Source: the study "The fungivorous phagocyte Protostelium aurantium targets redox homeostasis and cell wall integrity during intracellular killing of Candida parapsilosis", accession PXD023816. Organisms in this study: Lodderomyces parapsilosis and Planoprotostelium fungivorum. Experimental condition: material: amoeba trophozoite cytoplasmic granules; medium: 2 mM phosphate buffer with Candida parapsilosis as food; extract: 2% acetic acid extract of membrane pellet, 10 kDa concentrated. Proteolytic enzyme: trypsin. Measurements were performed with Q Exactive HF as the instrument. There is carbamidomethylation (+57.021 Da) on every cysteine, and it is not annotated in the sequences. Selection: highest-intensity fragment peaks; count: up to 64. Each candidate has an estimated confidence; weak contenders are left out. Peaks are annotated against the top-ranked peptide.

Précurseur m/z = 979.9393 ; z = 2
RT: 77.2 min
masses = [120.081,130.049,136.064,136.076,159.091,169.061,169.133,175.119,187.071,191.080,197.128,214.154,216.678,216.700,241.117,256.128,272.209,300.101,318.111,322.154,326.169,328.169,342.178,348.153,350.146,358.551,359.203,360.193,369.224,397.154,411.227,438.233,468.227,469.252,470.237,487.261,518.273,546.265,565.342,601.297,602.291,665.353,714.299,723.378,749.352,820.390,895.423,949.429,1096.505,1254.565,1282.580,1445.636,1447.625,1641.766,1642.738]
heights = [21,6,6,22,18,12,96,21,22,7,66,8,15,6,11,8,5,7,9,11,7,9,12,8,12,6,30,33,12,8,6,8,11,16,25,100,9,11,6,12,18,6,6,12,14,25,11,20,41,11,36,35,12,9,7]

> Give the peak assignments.
ion	m/z
F immonium	120.081
Y immonium	136.076
W immonium	159.091
b2-H2O	169.061
internal-PV-CO	169.133
y1	175.119
b2	187.071
internal-PV	197.128
b3-H2O	300.101
b3	318.111
internal-YW-CO	322.154
internal-MPV	328.169
y3-NH3	342.178
internal-FEA	348.153
internal-YW	350.146
y3	359.203
internal-PVY	360.193
b4-H2O	397.154
y4-H2O	469.252
y4-NH3	470.237
y4	487.261
y5	602.291
y6	749.352
y7	820.390
y8	949.429
y9	1096.505
y10	1282.580
y11	1445.636
y13	1641.766

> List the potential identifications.
EGMPVYWFEAFDQPSR
Confidence: 0.99
Other candidates: none

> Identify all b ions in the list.
b2 and b3.

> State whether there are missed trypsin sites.
Zero.

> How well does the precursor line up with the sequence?
theoretical_mz=979.9407; error=-1.4 ppm.